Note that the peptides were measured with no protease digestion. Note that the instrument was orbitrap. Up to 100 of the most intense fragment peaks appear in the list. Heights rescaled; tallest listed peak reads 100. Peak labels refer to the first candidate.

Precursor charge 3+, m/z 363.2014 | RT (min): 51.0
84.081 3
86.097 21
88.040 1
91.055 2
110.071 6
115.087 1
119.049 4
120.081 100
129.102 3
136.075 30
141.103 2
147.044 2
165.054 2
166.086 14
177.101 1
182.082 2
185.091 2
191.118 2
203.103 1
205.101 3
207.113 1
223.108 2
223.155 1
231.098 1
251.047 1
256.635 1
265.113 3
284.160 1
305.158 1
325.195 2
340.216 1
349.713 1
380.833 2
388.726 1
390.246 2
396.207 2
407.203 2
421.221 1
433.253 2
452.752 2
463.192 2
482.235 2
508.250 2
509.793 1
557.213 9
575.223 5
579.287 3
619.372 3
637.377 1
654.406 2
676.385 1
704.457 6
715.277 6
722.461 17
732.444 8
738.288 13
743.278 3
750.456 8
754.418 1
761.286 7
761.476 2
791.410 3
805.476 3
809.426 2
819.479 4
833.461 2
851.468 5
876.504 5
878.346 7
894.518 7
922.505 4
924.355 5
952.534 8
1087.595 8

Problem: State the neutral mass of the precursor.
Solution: 1086.582 Da = 3 × (m/z − 1.00728).

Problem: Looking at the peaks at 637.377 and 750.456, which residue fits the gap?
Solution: Gap: 113.079 | Match: leucine or isoleucine (L/I) | Residue mass: 113.084

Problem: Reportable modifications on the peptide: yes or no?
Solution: No, there is none to report.

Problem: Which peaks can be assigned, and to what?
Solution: 84.081 K-NH3 immonium; 86.097 L/I immonium; 88.040 D immonium; 120.081 F immonium; 141.103 a2+; 166.086 y1+; 185.091 int. PS; 223.108 y2+; 325.195 b3+; 433.253 b8++; 452.752 b9-H2O++; 619.372 b6-H2O+; 637.377 b6+; 722.461 a7+; 732.444 b7-H2O+; 750.456 b7+; 894.518 a9+; 922.505 b9+; 1087.595 precursor+

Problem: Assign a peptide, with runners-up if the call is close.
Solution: APRKPSIDGF
Reliability: 0.99

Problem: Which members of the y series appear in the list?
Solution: y1 and y2.

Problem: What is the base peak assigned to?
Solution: The peak at m/z 120.081 is assigned to F immonium, which represents the immonium ion of phenylalanine.